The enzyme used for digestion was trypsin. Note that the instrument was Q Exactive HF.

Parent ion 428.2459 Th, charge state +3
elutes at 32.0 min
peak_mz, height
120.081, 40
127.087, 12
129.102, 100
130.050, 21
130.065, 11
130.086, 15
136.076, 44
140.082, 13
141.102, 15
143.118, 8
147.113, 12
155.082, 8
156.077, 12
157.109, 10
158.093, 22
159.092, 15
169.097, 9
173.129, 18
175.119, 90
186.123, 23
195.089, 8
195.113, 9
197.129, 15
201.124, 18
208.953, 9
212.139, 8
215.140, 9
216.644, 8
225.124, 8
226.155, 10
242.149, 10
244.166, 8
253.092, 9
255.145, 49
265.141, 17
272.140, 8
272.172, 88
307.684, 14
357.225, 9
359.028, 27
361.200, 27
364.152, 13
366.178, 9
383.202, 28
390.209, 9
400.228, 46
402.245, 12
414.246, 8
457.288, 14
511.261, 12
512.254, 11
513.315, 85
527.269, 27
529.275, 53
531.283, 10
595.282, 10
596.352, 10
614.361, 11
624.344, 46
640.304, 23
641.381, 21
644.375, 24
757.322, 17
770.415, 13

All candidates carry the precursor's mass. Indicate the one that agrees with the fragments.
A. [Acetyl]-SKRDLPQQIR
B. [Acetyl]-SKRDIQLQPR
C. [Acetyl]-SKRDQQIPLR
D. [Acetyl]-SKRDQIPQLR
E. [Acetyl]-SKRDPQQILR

Answer: B ([Acetyl]-SKRDIQLQPR). Matched b and y ions by option: 6 for A, 9 for B, 5 for C, 7 for D and 5 for E.

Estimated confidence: high
Fragment annotation: y1 at 175.119, y2 at 272.172, y3 at 400.228, y4 at 513.315, b1 at 130.050, b3 at 414.246, b4 at 529.275, b4(2+) at 265.141, b6 at 770.415, y1-18 at 157.109, y1-17 at 158.093, y2-17 at 255.145, y3-17 at 383.202, b4-18 at 511.261, b5-18 at 624.344, int. IQ at 242.149